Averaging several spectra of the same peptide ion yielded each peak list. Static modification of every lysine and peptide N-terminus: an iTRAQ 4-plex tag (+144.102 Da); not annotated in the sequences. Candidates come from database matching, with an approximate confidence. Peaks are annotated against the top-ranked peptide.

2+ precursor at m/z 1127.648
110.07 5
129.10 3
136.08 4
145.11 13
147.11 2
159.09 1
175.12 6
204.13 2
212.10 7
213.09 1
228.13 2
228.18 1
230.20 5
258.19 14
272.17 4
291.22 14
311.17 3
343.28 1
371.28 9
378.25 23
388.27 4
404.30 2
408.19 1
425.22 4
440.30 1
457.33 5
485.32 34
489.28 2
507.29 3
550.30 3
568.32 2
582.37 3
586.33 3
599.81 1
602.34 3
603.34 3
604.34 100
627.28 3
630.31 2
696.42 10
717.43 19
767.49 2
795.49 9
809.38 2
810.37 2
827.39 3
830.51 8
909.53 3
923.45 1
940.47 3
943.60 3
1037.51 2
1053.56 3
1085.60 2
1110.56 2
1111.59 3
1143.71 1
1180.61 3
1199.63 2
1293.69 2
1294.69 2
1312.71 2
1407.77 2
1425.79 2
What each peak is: 145.11 (intact tag), 212.10 (int(NP)), 228.13 (int(IN)), 230.20 (a1), 258.19 (b1), 291.22 (y1), 311.17 (int(PNV)), 343.28 (a2), 371.28 (b2), 378.25 (y2), 425.22 (int(NPNV)), 457.33 (a3), 485.32 (b3), 489.28 (y3-H2O), 507.29 (y3), 582.37 (b4), 586.33 (y4-H2O), 604.34 (y4), 627.28 (int(PNVNSD)), 696.42 (b5), 717.43 (y5), 767.49 (a6), 795.49 (b6), 830.51 (y6), 909.53 (b7), 943.60 (y7), 1111.59 (b9), 1143.71 (y9), 1180.61 (b10-H2O), 1293.69 (b11-H2O), 1294.69 (b11-NH3), 1407.77 (b12-NH3)
Interpretation: LINPNVNSDSLIIIPESK (99%)
Explained intensity: 80%

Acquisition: The specimen is from Plasmodium falciparum. Method used for fragmentation: HCD.